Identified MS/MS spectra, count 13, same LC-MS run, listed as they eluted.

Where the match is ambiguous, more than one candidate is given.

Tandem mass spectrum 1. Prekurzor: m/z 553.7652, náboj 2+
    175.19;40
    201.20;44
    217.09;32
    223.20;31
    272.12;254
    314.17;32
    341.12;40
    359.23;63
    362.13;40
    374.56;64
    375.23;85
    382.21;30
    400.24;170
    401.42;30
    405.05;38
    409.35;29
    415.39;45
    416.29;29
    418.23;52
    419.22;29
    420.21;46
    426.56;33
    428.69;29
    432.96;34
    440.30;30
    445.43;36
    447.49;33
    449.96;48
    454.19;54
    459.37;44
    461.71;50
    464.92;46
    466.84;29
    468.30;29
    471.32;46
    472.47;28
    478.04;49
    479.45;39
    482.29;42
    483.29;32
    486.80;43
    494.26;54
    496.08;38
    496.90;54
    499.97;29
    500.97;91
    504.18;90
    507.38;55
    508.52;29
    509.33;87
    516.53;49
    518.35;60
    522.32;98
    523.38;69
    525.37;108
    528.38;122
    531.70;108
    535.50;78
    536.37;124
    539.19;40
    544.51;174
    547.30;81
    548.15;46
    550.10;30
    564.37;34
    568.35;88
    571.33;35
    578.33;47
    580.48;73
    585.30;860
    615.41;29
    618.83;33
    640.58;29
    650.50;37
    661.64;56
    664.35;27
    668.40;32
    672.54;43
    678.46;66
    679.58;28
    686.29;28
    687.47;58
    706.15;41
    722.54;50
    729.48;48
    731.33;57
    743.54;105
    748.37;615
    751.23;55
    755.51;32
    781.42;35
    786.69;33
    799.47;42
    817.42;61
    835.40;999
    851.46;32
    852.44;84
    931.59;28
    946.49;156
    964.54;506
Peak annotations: [(175.19, "y1"), (400.24, "y3"), (528.38, "y4"), (585.30, "y5"), (748.37, "y6"), (835.40, "y7"), (964.54, "y8"), (359.23, "b4"), (522.32, "b5"), (382.21, "y3-H2O"), (568.35, "y5-NH3"), (731.33, "y6-NH3"), (946.49, "y8-H2O"), (509.33, "y9-H2O^2+"), (341.12, "b4-H2O"), (504.18, "b5-H2O"), (272.12, "b3 or y2"), (544.51, "precursor-H2O^2+"), (401.42, "y3 13C")]
ID: AAESYGQQPR
Reliability: very high

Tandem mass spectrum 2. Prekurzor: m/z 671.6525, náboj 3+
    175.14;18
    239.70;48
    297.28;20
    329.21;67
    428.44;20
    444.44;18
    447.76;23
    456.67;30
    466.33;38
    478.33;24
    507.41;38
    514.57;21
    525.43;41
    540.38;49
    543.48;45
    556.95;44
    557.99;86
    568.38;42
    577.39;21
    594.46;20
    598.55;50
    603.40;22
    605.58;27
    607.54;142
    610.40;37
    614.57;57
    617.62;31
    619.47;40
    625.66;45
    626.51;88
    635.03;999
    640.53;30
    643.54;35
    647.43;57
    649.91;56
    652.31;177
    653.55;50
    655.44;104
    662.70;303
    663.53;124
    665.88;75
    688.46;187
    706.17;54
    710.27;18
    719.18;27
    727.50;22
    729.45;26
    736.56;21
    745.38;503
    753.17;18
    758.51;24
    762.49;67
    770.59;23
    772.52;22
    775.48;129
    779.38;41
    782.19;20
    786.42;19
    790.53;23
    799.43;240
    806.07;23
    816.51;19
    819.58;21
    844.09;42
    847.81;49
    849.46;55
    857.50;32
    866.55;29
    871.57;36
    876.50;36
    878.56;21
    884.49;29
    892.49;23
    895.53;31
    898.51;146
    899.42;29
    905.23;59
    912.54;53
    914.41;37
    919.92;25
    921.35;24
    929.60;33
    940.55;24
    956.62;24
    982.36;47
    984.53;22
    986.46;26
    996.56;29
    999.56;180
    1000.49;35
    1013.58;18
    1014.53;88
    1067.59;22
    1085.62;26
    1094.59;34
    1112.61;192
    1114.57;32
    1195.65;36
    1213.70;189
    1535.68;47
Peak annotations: [(175.14, "y1"), (478.33, "y3"), (866.55, "y7"), (1013.58, "y8"), (1114.57, "y9"), (557.99, "y9^2+"), (635.03, "y11^2+"), (844.09, "y15^2+"), (543.48, "b5"), (745.38, "b7"), (1535.68, "b15"), (919.92, "b17^2+")]
ID: GLRESSDPGTFSGEDFRR
Reliability: very high

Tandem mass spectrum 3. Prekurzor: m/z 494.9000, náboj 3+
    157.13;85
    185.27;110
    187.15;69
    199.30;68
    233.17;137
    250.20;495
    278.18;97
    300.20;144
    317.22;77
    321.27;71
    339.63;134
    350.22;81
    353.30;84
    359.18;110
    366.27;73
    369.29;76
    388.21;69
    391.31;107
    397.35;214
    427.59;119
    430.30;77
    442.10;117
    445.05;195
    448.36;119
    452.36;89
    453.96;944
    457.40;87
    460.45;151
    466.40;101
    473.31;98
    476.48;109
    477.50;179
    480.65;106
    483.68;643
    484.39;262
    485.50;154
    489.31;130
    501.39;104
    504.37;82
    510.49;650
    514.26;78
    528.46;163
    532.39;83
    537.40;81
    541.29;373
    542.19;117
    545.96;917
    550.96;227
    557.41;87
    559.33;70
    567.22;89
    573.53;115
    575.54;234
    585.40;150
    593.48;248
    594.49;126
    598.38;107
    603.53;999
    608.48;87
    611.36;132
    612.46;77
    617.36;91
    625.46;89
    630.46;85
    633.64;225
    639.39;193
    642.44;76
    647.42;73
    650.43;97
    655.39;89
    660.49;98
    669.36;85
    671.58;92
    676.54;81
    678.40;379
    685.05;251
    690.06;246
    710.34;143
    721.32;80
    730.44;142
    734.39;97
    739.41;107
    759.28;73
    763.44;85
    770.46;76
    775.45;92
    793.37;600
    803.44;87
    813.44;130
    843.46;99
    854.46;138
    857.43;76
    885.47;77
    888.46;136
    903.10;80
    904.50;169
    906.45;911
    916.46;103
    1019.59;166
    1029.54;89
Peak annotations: [(321.27, "y3"), (484.39, "y4"), (541.29, "y5"), (678.40, "y6"), (339.63, "y6^2+"), (793.37, "y7"), (397.35, "y7^2+"), (906.45, "y8"), (453.96, "y8^2+"), (1019.59, "y9"), (510.49, "y9^2+"), (545.96, "y10^2+"), (603.53, "y11^2+"), (685.05, "y12^2+"), (278.18, "b2"), (625.46, "b11^2+"), (388.21, "y7-H2O^2+"), (559.33, "b5-H2O"), (250.20, "a2"), (542.19, "y5 13C")]
ID: NYDAILDHGYSSK
Reliability: very high

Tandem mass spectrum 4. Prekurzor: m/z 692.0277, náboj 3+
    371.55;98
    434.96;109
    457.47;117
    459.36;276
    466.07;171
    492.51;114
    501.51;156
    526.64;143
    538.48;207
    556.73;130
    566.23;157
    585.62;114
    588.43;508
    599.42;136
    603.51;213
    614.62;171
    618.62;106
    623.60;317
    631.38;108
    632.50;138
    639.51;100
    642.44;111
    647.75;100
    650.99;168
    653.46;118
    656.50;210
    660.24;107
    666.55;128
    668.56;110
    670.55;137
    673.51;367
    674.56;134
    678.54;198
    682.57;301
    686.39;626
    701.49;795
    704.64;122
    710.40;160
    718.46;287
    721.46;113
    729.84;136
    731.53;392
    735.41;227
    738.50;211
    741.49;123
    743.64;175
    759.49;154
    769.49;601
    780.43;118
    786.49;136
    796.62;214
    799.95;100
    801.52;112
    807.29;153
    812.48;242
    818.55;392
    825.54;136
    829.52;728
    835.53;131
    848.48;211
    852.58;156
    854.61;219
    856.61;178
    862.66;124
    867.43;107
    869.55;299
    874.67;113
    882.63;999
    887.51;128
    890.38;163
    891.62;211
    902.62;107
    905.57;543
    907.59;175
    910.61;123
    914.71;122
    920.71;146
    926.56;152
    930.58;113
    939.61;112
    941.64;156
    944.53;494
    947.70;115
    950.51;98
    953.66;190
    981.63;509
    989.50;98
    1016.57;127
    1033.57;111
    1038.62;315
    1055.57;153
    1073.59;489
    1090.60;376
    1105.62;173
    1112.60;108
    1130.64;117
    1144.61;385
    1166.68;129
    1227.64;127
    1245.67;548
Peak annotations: [(459.36, "y5"), (588.43, "y6"), (701.49, "y7"), (944.53, "y9"), (1073.59, "y10"), (1144.61, "y11"), (874.67, "y16^2+"), (930.58, "b8"), (466.07, "b8^2+"), (501.51, "b9^2+"), (1130.64, "b10"), (950.51, "b18^2+"), (902.62, "a8"), (623.60, "y12^2+ or b11^2+"), (812.48, "b7-NH3 or y8-NH3"), (829.52, "y8 or b7"), (1227.64, "b11-H2O or y12-H2O"), (1245.67, "y12 or b11"), (686.39, "precursor-H2O^3+")]
ID: VRAPNYKTAEDQLEAAAAR
Reliability: very high

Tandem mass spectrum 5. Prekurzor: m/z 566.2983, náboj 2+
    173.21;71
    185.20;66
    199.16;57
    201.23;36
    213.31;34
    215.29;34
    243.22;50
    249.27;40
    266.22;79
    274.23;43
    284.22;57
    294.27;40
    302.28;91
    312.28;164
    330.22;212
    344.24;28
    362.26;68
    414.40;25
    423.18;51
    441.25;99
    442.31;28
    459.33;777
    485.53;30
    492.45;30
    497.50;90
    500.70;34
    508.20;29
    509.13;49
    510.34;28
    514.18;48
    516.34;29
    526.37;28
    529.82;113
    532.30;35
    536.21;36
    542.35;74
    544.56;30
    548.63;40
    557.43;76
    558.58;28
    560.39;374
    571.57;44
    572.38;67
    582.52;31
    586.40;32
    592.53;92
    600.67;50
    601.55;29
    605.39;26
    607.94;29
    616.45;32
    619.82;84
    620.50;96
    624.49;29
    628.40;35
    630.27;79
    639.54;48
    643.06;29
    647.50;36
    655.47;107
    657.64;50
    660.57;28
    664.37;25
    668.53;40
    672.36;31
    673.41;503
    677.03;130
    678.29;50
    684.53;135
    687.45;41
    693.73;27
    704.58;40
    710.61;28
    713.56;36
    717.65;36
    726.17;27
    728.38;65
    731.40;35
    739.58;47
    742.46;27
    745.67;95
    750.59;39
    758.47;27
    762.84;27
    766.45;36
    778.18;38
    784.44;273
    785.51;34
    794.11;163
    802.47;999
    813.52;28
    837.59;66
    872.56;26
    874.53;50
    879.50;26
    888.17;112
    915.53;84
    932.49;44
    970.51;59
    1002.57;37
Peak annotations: [(362.26, "y3"), (459.33, "y4"), (560.39, "y5"), (673.41, "y6"), (802.47, "y7"), (915.53, "y8"), (1002.57, "y9"), (330.22, "b3"), (572.38, "b5"), (344.24, "y3-H2O"), (542.35, "y5-H2O"), (784.44, "y7-H2O"), (199.16, "b2-H2O"), (312.28, "b3-H2O"), (441.25, "b4-H2O"), (302.28, "a3"), (655.47, "y6-H2O or b6-H2O")]
ID: (ac)-SSIELTPSQK
Reliability: very high

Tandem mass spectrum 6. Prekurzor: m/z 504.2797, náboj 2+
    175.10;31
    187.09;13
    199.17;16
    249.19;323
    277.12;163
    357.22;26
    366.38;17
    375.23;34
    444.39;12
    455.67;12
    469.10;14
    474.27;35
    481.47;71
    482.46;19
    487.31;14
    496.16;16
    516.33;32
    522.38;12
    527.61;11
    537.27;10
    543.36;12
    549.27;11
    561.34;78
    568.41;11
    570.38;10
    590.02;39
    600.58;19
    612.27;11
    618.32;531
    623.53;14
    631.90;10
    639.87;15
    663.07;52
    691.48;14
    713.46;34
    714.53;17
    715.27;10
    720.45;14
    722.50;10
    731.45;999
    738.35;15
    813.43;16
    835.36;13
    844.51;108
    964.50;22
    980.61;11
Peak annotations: [(175.10, "y1"), (375.23, "y3"), (474.27, "y4"), (561.34, "y5"), (618.32, "y6"), (731.45, "y7"), (844.51, "y8"), (277.12, "b2"), (713.46, "y7-H2O"), (516.33, "b5-H2O"), (249.19, "a2"), (714.53, "y7-H2O 13C")]
ID: YLLGSVAER
Reliability: very high

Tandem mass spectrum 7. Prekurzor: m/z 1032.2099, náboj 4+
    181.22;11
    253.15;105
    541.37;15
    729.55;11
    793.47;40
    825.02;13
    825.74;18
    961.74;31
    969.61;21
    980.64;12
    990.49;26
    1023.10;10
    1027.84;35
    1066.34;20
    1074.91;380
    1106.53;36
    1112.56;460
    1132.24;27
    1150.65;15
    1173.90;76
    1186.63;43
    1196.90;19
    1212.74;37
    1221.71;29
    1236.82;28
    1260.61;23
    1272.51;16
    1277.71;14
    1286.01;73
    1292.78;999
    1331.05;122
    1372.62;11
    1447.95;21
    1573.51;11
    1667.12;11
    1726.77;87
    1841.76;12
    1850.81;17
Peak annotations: [(729.55, "y6"), (1221.71, "y10"), (1074.91, "y19^2+"), (1132.24, "y20^2+"), (253.15, "b2"), (793.47, "b8"), (1027.84, "precursor-H2O^4+")]
ID: HDPAADADPARDTNTWEDPESGEVRGDSLYEGNVFHR
Reliability: high

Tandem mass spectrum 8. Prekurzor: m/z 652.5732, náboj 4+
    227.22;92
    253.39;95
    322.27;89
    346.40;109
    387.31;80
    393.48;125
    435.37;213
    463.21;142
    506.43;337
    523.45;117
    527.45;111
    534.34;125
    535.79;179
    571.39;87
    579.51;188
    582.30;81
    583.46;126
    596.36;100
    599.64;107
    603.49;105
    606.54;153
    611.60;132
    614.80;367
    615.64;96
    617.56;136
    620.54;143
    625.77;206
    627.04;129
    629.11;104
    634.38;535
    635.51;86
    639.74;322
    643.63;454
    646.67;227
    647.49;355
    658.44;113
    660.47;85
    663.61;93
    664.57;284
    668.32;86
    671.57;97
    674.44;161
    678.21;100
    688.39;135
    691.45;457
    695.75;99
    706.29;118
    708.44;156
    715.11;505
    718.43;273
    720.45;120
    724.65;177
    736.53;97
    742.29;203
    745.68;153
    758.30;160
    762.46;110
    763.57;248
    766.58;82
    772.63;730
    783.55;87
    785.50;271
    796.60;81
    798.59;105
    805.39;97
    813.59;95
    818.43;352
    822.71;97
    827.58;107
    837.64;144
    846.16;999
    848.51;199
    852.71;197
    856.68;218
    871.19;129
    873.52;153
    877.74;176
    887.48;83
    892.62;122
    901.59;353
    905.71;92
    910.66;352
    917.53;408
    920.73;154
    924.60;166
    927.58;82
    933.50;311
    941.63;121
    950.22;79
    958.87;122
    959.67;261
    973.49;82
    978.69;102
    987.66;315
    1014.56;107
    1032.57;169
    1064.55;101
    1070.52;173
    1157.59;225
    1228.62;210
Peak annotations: [(463.21, "y3"), (534.34, "y4"), (647.49, "y5"), (718.43, "y6"), (933.50, "y8"), (1070.52, "y9"), (1157.59, "y10"), (579.51, "y10^2+"), (1228.62, "y11"), (614.80, "y11^2+"), (664.57, "y12^2+"), (715.11, "y13^2+"), (772.63, "y14^2+"), (846.16, "y15^2+"), (910.66, "y16^2+"), (639.74, "y17^3+"), (987.66, "y18^2+"), (322.27, "b3"), (435.37, "b4"), (506.43, "b5"), (634.38, "b6"), (691.45, "b7"), (346.40, "b7^2+"), (917.53, "b9"), (1064.55, "b10"), (950.22, "y17-H2O^2+"), (674.44, "b7-NH3"), (635.51, "b6 13C")]
ID: HALLAQGPEFDTVASHSQALAQC(cam)R
Reliability: very high

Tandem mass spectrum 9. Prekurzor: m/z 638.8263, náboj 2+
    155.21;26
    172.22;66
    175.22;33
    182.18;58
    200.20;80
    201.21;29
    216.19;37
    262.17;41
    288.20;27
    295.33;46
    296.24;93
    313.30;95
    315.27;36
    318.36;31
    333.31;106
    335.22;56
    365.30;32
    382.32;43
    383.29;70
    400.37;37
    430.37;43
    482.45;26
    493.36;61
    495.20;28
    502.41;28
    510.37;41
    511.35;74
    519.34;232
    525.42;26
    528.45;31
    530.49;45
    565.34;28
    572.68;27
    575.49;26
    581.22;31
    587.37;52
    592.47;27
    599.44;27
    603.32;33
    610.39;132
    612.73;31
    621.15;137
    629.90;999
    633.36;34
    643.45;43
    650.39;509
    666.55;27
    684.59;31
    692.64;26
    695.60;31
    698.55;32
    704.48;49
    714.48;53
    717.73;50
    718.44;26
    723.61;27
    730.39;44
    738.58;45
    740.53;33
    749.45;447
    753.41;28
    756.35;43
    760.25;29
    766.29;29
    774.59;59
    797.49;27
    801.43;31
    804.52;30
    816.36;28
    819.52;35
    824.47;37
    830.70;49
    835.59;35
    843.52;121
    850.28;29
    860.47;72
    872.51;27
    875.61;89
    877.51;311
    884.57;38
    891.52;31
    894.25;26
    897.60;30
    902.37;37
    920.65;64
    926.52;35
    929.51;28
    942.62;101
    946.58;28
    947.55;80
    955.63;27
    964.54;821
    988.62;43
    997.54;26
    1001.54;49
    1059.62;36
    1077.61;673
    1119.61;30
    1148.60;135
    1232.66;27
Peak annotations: [(175.22, "y1"), (262.17, "y2"), (333.31, "y3"), (519.34, "y4"), (650.39, "y5"), (749.45, "y6"), (877.51, "y7"), (964.54, "y8"), (1077.61, "y9"), (1148.60, "y10"), (200.20, "b2"), (313.30, "b3"), (400.37, "b4"), (528.45, "b5"), (315.27, "y3-H2O"), (633.36, "y5-NH3"), (860.47, "y7-NH3"), (946.58, "y8-H2O"), (947.55, "y8-NH3"), (1059.62, "y9-H2O"), (182.18, "b2-H2O"), (295.33, "b3-H2O"), (296.24, "b3-NH3"), (382.32, "b4-H2O"), (383.29, "b4-NH3"), (510.37, "b5-H2O"), (511.35, "b5-NH3"), (610.39, "b6-NH3"), (740.53, "b7-H2O"), (926.52, "b8-H2O"), (997.54, "b9-H2O"), (172.22, "a2"), (599.44, "a6"), (629.90, "precursor-H2O^2+")]
ID: QALSQVMWASR
Reliability: very high

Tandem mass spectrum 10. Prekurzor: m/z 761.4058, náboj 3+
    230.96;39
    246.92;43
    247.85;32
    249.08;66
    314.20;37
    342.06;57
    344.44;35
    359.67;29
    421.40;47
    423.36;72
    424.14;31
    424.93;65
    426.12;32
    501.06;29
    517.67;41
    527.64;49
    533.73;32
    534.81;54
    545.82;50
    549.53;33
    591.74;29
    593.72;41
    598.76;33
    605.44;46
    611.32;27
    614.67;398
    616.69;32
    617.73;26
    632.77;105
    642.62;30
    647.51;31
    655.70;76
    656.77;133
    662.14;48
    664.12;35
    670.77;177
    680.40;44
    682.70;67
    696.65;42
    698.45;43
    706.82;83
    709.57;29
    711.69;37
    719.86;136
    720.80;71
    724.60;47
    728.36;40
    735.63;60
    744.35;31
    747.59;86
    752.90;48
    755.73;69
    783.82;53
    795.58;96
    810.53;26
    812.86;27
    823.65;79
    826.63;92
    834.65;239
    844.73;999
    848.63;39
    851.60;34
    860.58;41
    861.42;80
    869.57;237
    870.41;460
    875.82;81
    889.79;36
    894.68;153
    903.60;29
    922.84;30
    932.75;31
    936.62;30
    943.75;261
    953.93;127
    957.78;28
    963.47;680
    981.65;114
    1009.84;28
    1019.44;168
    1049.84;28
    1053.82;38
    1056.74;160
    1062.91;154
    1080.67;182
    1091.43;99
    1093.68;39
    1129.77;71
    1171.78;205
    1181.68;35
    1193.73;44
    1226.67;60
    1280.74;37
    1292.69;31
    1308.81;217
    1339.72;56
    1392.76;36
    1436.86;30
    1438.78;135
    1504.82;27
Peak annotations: [(632.77, "y6"), (747.59, "y7"), (844.73, "y8"), (943.75, "y9"), (1056.74, "y10"), (1171.78, "y11"), (1308.81, "y12"), (1436.86, "y13"), (869.57, "y16^2+"), (1019.44, "y18^2+"), (1062.91, "y19^2+"), (1091.43, "y20^2+"), (1226.67, "b11"), (1339.72, "b12"), (670.77, "b12^2+"), (1438.78, "b13"), (719.86, "b13^2+"), (875.82, "b16^2+"), (953.93, "y17-H2O^2+")]
ID: TGSLWATEKHDIVPDVLTTAK
Reliability: very high

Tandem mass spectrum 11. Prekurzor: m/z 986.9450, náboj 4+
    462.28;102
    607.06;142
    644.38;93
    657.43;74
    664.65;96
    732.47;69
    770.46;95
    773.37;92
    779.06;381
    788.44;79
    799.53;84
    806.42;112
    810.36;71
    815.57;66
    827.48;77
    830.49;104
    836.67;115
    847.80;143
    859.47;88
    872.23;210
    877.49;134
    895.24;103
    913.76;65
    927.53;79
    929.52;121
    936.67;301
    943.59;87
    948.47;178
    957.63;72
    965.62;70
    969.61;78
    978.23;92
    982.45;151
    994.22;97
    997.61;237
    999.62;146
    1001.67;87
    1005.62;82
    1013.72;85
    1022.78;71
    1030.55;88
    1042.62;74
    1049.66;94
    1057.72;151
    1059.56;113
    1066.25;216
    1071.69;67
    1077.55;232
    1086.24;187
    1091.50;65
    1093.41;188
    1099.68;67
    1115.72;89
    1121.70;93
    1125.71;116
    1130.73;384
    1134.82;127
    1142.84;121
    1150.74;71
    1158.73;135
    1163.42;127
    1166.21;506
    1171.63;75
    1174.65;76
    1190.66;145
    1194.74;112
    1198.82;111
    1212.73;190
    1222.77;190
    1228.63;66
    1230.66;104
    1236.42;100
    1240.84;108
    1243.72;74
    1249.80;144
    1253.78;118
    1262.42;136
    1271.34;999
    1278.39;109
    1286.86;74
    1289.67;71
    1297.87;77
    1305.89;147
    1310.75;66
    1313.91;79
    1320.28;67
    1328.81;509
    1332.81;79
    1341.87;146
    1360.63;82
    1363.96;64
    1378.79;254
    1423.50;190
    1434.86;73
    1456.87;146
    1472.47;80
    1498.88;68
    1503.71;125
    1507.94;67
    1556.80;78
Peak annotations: [(462.28, "y4"), (773.37, "y7"), (999.62, "y9"), (1212.73, "y11"), (607.06, "y11^2+"), (1556.80, "y15"), (779.06, "y15^2+"), (836.67, "y16^2+"), (936.67, "y18^2+"), (1066.25, "y20^2+"), (1130.73, "y21^2+"), (1166.21, "y22^2+"), (1222.77, "y23^2+"), (1271.34, "y24^2+"), (1328.81, "y25^2+"), (1434.86, "y27^2+"), (806.42, "b7"), (877.49, "b8"), (948.47, "b9"), (1077.55, "b10"), (1190.66, "b11"), (1289.67, "b12"), (1310.75, "y12-NH3"), (927.53, "y18-H2O^2+"), (788.44, "b7-H2O"), (859.47, "b8-H2O"), (1059.56, "b10-H2O")]
ID: ETDPYSLAAEIVDPIAEC(cam)VEADGGDDGRPEPVDRDAT
Reliability: very high

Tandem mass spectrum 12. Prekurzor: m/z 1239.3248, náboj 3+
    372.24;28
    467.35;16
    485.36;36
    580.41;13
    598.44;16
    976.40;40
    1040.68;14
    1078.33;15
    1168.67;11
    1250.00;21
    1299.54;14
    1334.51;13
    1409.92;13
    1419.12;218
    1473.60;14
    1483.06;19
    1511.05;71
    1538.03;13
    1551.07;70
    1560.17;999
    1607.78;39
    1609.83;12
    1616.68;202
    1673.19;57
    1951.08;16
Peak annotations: [(1951.08, "y17"), (976.40, "y17^2+"), (1250.00, "y22^2+"), (1419.12, "y26^2+"), (1511.05, "y28^2+"), (1560.17, "y29^2+"), (1616.68, "y30^2+"), (1673.19, "y31^2+"), (372.24, "b4"), (485.36, "b5"), (598.44, "b6"), (1551.07, "y29-H2O^2+")]
ID: TAAQILPGQPAAVTLMSDAVRDSPLAVQFVEQHVR
Reliability: high

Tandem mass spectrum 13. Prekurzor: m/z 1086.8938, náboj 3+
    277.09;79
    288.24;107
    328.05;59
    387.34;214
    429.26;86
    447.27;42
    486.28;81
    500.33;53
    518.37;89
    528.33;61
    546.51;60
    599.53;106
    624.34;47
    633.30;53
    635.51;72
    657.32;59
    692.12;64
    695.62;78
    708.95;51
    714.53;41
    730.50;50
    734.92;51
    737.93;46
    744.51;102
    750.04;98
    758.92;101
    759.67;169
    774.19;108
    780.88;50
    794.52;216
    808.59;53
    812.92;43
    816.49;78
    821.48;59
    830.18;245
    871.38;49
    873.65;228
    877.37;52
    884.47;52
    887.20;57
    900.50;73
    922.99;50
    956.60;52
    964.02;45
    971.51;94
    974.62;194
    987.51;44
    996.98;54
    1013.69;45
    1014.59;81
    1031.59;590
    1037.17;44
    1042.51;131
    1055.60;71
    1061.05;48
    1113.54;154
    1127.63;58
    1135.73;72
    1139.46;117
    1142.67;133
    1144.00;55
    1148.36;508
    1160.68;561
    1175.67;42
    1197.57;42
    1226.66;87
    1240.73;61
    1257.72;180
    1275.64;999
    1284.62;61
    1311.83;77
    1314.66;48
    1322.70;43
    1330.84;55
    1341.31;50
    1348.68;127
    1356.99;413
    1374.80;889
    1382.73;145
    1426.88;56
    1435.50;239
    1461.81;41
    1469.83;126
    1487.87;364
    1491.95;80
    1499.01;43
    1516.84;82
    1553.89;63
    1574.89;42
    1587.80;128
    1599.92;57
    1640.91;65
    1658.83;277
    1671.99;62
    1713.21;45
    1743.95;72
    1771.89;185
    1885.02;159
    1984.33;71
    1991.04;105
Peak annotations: [(288.24, "y2"), (387.34, "y3"), (486.28, "y4"), (599.53, "y5"), (759.67, "y6"), (873.65, "y7"), (974.62, "y8"), (1031.59, "y9"), (1160.68, "y10"), (1275.64, "y11"), (1374.80, "y12"), (1487.87, "y13"), (1671.99, "y15"), (1148.36, "y21^2+"), (1356.99, "y25^2+"), (1435.50, "y27^2+"), (1491.95, "y28^2+"), (277.09, "b2"), (447.27, "b4"), (633.30, "b6"), (1516.84, "b14"), (758.92, "b14^2+"), (1587.80, "b15"), (794.52, "b15^2+"), (1658.83, "b16"), (830.18, "b16^2+"), (1771.89, "b17"), (1885.02, "b18"), (1013.69, "y9-H2O"), (1014.59, "y9-NH3"), (1142.67, "y10-H2O"), (1257.72, "y11-H2O"), (1469.83, "y13-H2O"), (429.26, "b4-H2O"), (528.33, "b5-H2O"), (750.04, "b14-H2O^2+"), (1640.91, "b16-H2O"), (518.37, "a5"), (744.51, "y13^2+ or b7-H2O")]
ID: EFLGVSESDPLRDAAALLVDEGTNC(cam)LVVLR
Reliability: very high

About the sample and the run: The digesting enzyme was trypsin. MS instrument: Orbitrap Fusion Lumos. Low-resolution MS/MS; allow 0.5 m/z on fragment masses.